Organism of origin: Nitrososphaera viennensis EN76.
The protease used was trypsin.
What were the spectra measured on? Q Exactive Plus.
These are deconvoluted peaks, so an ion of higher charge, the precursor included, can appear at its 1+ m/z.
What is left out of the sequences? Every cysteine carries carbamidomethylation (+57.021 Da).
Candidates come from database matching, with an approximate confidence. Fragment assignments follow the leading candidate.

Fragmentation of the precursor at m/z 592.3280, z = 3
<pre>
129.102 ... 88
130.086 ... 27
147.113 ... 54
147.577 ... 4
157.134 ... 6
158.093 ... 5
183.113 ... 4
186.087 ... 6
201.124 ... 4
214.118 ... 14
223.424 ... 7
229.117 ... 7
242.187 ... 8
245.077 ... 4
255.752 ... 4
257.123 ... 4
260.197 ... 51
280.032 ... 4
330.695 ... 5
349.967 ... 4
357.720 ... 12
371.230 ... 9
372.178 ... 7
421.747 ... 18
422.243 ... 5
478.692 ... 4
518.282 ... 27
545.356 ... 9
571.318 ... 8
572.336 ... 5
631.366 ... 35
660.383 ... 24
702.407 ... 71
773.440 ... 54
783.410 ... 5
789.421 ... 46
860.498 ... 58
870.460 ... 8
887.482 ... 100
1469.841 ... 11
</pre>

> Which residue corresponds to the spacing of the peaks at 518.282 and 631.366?
The gap is 113.084, which matches leucine or isoleucine (L/I), residue mass 113.084.

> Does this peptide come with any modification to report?
No modification to report.

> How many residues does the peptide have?
Peptide length = 15 residues.

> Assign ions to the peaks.
147.113 -> y1+, 260.197 -> y2+, 518.282 -> y4+, 631.366 -> y5+, 702.407 -> y6+, 773.440 -> y7+, 887.482 -> y8+, 545.356 -> b4+, 660.383 -> b5+, 330.695 -> b5++, 789.421 -> b6+, 129.102 -> y1-H2O+, 130.086 -> y1-NH3+, 242.187 -> y2-H2O+, 371.230 -> y3-H2O+, 870.460 -> y8-NH3+, 158.093 -> int(NA-CO), 186.087 -> int(NA), 201.124 -> int(LD-CO), 214.118 -> int(VN), 229.117 -> int(LD), 245.077 -> int(DE), 257.123 -> int(NAA), 372.178 -> int(LEE)

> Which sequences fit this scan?
RFKLDEVNAALEELK - high, 99%

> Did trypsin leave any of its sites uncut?
2 (after R1 and K3).

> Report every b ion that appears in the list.
b4, b5 and b6.

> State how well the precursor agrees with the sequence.
Using the theoretical m/z of 592.3281, one obtains an error of -0.2 ppm.